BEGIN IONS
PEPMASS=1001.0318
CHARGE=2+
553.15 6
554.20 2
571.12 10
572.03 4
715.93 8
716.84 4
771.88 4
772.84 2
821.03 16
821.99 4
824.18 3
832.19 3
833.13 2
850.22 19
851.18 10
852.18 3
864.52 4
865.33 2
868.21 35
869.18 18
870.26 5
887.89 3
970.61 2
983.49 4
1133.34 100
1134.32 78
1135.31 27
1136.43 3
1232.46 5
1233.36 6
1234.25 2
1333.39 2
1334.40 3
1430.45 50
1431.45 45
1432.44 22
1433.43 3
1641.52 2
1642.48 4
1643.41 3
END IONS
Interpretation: ASDSPLPTVPGYDVSGVIVK
Assignment confidence: 90%
Chemical formula: C90H145N21O30 | Calculated mass: 2000.0466 Da | Error: +1.2 ppm | Share of listed intensity explained: 79% | Backbone bonds with an ion: 7 of 19 | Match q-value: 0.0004 | Source protein: Enoyl reductase (ER) domain-containing protein (KP509_05G034600, A0A8T2UMV8) | Location: 142-161 | Taxon: Ceratopteris richardii | Measured neutral mass: 2000.049 Da
Assigned peaks: 1133.34 (y11), 1134.32 (y11 iso1), 1430.45 (y14), 1431.45 (y14 iso1), 868.21 (b9), 850.22 (b9-H2O), 869.18 (b9 iso1), 821.03 (y16++), 571.12 (b6), 851.18 (b9-H2O iso1), 715.93 (y14++), 553.15 (b6-H2O), 1232.46 (y12), 1642.48 (b17), 864.52 (y17++), 572.03 (b6 iso1), 1643.41 (b17 iso1), 554.20 (b6-H2O iso1), 1333.39 (y13)

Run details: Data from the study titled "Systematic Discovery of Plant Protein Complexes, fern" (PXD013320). Taxon: Ceratopteris richardii. Experimental condition: run type: fraction series; material: frond extract; extract: native extract, size exclusion chromatography. The digestion used trypsin. Mass spectrometer used: Orbitrap Fusion. Fragment m/z values are accurate only to about 0.5.